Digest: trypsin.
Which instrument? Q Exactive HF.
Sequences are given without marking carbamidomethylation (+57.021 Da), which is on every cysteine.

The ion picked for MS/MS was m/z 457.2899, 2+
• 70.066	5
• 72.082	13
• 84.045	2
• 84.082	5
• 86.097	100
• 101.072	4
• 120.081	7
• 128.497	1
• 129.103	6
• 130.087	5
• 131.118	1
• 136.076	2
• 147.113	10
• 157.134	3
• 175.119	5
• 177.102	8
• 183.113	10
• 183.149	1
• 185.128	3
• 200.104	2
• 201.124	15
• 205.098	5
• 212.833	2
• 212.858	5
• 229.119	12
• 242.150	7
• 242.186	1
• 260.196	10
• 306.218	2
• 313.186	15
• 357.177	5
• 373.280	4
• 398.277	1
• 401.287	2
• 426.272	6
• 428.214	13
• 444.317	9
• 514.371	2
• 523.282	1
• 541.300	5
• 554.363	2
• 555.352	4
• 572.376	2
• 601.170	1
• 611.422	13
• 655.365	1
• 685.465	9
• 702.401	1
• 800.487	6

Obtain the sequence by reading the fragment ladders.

A precursor at m/z 457.2899 with charge 2+ means a neutral mass of 912.565 Da.

Series: y; read from: C-terminus; start: water plus a proton (19.018):
y1 147.113: +128.095 = K
y2 260.196: +113.083 = L/I
y3 373.280: +113.084 = L/I
y4 444.317: +71.037 = A
y5 572.376: +128.059 = Q
y6 685.465: +113.089 = L/I
y7 800.487: +115.022 = D
From the end of the y ladder to the whole peptide (MH+): 113.09 = L/I

b series, read from the N-terminus, starting from a proton (1.007):
b2 229.119: +228.112 = possibly D + L/I, or E + V, or M + P
b 541.300: +312.181 = a stretch of undetermined residues
What remains between the final b ion and the whole peptide (MH+, less water)? 354.26 = a stretch of undetermined residues

Matched peptide: LDLQALLK. Calculated mass: 912.564 Da. The steps do not tell L from I, so the letters chosen there are not shown by the ladders.

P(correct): 99%
Peak labels:
- 147.113: y1
- 260.196: y2
- 373.280: y3
- 444.317: y4
- 572.376: y5
- 685.465: y6
- 800.487: y7
- 229.119: b2
- 541.300: b5
- 129.103: y1-H2O
- 130.087: y1-NH3
- 242.186: y2-H2O
- 555.352: y5-NH3
- 523.282: b5-H2O
- 201.124: a2
- 157.134: int(AL-CO)
- 185.128: int(AL)
- 200.104: int(QA)
- 242.150: int(LQ)
- 313.186: int(LQA)
- 357.177: int(DLQ)
- 426.272: int(LQAL)
- 428.214: int(DLQA)
- 84.045: immonium Q-NH3
- 84.082: immonium K-NH3
- 86.097: immonium L/I
- 101.072: immonium Q